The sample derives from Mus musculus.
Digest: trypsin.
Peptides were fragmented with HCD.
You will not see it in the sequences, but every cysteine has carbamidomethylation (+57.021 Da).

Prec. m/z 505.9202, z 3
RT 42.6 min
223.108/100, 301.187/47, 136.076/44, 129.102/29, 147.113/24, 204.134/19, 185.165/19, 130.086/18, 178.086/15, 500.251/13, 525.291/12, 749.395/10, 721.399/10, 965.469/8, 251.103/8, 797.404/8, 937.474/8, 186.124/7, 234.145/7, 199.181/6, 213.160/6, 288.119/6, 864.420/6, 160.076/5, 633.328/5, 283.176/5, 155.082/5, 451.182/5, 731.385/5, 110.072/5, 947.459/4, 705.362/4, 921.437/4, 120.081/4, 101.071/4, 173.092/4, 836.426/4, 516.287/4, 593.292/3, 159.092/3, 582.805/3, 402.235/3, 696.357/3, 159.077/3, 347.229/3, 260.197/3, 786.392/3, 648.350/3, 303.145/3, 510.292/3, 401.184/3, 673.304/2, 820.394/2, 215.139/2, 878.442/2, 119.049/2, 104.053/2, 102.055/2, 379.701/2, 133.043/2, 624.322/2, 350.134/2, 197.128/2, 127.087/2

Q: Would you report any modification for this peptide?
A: No.

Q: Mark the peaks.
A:
- y1, 147.113
- y2, 204.134
- y3, 301.187
- y4, 402.235
- y10++, 525.291
- y11++, 582.805
- y12++, 633.328
- b2, 251.103
- y1-H2O, 129.102
- y1-NH3, 130.086
- y2-H2O, 186.124
- y3-H2O, 283.176
- y10-H2O++, 516.287
- y12-H2O++, 624.322
- a2, 223.108
- int PG-CO, 127.087
- int PG, 155.082
- int GT, 159.077
- int TA, 173.092
- Y immonium, 136.076

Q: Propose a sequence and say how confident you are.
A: SYTDYRVGTATPGK
Assignment confidence: almost certain

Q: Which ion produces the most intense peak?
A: The ion observed at m/z 223.108 is a2. It represents the first 2 residues (SY), charge 1+, minus CO.

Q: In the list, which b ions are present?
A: b2.

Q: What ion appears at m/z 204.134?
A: Identity of m/z 204.134: y2 - the last 2 residues (GK), charge 1+.

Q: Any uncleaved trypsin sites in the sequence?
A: 1 found, after R6.